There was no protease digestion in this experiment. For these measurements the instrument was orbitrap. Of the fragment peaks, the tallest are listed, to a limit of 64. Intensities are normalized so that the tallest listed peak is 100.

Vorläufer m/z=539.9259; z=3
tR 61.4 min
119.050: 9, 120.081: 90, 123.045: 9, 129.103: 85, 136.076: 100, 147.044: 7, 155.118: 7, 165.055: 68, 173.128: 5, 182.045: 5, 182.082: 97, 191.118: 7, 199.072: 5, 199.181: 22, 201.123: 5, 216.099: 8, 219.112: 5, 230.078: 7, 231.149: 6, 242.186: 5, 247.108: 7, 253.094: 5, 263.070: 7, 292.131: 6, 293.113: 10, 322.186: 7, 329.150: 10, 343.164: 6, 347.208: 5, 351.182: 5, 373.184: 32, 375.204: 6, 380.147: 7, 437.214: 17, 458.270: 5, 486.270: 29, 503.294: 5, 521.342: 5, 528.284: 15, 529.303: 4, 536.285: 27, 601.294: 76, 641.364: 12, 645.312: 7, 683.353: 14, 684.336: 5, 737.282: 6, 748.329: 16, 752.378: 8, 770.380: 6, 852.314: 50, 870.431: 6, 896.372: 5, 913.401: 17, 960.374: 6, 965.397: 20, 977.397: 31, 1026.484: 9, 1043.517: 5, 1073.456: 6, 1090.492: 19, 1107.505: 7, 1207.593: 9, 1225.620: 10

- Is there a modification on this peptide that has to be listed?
  Yes, specifically oxidation on M6.

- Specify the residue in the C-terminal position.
  It is tyrosine (Y).

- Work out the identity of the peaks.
    120.081 immonium F
  136.076 immonium Y
  182.082 y1+
  191.118 int(AF-CO)
  219.112 int(AF)
  230.078 int(ND)
  242.186 int(IK)
  263.070 int(DM[Oxidation])
  329.150 y2+
  343.164 int(NDI)
  347.208 int(KAF)
  373.184 b3+
  458.270 a4+
  486.270 b4+
  528.284 y4+
  601.294 b5+
  641.364 y5+
  645.312 b11++
  684.336 b6-CH4SO+
  748.329 b6+
  870.431 y7+
  913.401 b8-CH4SO+
  960.374 b8-NH3+
  977.397 b8+
  1026.484 b9-CH4SO+
  1073.456 b9-NH3+
  1090.492 b9+
  1225.620 b11-CH4SO+

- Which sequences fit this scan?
  RSEIDM[Oxidation]NDIKAFY (near certain, 99%)